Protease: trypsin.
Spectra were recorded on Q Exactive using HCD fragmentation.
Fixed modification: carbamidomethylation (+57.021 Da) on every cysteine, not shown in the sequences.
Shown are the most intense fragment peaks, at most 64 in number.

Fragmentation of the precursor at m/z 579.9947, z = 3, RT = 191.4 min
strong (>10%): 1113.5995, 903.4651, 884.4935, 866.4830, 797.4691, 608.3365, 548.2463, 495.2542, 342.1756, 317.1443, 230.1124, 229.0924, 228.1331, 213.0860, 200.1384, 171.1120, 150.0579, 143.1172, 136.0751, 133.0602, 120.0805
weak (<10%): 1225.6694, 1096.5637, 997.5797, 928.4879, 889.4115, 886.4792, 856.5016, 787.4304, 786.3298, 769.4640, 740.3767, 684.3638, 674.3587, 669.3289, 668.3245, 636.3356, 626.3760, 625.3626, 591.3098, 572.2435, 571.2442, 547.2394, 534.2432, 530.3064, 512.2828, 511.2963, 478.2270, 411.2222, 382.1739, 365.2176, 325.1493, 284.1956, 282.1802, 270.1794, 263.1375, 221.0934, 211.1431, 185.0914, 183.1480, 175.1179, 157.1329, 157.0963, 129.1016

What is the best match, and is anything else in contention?
1. GLINNLPLYRPGISPN 0.99

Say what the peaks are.
133.0602 y1, 136.0751 immonium Y, 143.1172 a2, 157.0963 SP-CO internal, 171.1120 b2, 183.1480 LP-CO internal, 185.0914 SP internal, 200.1384 IN-CO internal, 211.1431 LP internal, 213.0860 y2-NH3, 228.1331 IN internal, 229.0924 NN internal, 230.1124 y2, 284.1956 b3, 317.1443 y3, 342.1756 INN internal, 495.2542 b5-NH3, 512.2828 b5, 530.3064 PLYR internal, 608.3365 b6-NH3, 625.3626 b6, 903.4651 y8, 1096.5637 y10-NH3, 1113.5995 y10

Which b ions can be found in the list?
b2, b3, b5 and b6.